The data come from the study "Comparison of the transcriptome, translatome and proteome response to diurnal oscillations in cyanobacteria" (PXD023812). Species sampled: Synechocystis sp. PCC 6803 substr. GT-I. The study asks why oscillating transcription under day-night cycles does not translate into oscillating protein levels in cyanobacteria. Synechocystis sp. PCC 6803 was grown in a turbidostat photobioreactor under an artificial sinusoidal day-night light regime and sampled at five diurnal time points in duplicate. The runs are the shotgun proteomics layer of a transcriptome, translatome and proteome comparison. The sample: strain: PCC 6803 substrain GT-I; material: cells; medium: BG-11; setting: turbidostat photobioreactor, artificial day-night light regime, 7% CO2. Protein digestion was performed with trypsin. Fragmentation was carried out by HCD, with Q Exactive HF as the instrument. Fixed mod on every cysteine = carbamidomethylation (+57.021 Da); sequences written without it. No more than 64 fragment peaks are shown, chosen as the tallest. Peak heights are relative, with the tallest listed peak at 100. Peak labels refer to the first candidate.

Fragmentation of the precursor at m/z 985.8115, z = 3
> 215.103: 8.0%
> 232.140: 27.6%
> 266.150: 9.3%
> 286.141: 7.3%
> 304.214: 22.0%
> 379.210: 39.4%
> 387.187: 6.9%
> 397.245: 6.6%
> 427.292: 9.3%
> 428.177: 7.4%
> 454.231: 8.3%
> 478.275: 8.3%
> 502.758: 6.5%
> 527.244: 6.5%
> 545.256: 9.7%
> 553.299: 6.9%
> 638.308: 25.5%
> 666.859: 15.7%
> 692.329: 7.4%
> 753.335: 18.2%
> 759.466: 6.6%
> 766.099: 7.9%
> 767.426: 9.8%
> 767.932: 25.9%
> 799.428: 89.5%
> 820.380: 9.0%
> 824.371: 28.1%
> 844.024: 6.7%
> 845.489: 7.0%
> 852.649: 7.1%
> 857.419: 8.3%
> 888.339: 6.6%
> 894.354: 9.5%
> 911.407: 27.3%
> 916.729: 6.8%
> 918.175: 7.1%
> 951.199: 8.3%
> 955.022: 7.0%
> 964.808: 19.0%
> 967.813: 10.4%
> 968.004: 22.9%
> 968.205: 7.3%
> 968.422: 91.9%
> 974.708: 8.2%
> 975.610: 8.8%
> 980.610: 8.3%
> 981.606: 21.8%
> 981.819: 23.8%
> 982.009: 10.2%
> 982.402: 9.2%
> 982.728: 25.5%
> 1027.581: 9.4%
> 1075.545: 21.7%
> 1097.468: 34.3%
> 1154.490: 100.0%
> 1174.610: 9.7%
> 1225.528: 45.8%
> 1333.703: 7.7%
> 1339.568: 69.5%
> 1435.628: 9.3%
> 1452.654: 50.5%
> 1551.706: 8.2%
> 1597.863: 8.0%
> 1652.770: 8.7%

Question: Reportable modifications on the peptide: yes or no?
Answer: No, none.

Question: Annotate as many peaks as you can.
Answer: b2 (215.103), y2 (232.140), b3 (286.141), y3 (379.210), b4 (387.187), y4 (478.275), b6-H2O (527.244), b6 (545.256), y5 (638.308), b7 (692.329), y6 (753.335), b9 (820.380), y7 (824.371), y8 (911.407), y9 (968.422), b12 (1075.545), y10 (1097.468), y11 (1154.490), b13 (1174.610), y12 (1225.528), y13 (1339.568), y14-NH3 (1435.628), y14 (1452.654), y16 (1652.770)

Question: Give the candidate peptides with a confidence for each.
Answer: VDATSAFGAIAAVETVINAGEGSADCVFGR (99%)

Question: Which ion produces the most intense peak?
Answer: The ion at m/z 1154.490 is y11, corresponding to the last 11 residues (GEGSADCVFGR), charge 1+.

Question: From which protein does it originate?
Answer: Sll0148 protein (sll0148, P74453), residues 435 to 464.

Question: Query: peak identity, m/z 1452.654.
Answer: The annotation at m/z 1452.654 is y14, which stands for the last 14 residues (INAGEGSADCVFGR), charge 1+.